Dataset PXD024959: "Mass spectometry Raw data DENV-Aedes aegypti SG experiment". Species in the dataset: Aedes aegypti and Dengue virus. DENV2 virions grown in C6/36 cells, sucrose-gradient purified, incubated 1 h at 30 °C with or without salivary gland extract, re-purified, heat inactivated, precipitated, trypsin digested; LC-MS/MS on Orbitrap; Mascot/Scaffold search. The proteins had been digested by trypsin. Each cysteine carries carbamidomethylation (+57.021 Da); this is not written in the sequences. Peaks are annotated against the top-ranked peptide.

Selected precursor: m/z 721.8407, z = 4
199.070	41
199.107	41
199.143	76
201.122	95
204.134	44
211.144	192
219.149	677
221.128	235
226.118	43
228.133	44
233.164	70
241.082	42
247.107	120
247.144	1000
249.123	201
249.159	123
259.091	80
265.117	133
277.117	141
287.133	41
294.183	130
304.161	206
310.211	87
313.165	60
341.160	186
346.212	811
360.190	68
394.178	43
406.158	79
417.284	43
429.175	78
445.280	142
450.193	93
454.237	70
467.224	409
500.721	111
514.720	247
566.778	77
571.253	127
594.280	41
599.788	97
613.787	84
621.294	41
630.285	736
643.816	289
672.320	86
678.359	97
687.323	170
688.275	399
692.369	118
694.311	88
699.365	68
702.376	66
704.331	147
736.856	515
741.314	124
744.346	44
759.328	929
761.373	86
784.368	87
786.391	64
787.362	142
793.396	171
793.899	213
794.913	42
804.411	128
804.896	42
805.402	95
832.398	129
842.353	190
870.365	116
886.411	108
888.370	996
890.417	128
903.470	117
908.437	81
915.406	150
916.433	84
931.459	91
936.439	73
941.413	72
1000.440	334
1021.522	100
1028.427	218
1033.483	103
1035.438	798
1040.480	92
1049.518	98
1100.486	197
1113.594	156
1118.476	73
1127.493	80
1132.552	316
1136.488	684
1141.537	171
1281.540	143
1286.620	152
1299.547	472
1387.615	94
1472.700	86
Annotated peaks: 199.143 -> int. VV, 219.149 -> a2, 221.128 -> int. TF-28, 241.082 -> int. EE-18, 247.107 -> int. YT-18, 247.144 -> b2, 249.123 -> int. TF, 259.091 -> int. EE, 265.117 -> int. YT, 277.117 -> int. FE, 287.133 -> y2-17, 304.161 -> y2, 341.160 -> int. PGW, 346.212 -> b3, 406.158 -> int. FEE, 417.284 -> a4, 445.280 -> b4, 450.193 -> y3-17, 467.224 -> y3, 566.778 -> b10^2+, 630.285 -> y4, 643.816 -> b12^2+, 688.275 -> int. PHSHND, 736.856 -> b13^2+, 741.314 -> y5-18, 759.328 -> y5, 793.396 -> b14^2+, 793.899 -> b14^2+ iso1, 870.365 -> y6-18, 888.370 -> y6, 1035.438 -> y7, 1118.476 -> y8-18, 1132.552 -> b10, 1136.488 -> y8, 1281.540 -> y9-18, 1286.620 -> b12, 1299.547 -> y9, 1472.700 -> b13
Candidates:
- VFVVPHSHNDPGWIYTFEEYYER [0.99]
Modifications: none | Formula: C137H182N32O38 | Calculated mass: 2883.3293 Da | Precursor mass error: +1.5 ppm | Matched intensity: 65% | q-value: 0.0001 | Measured neutral mass: 2883.334 Da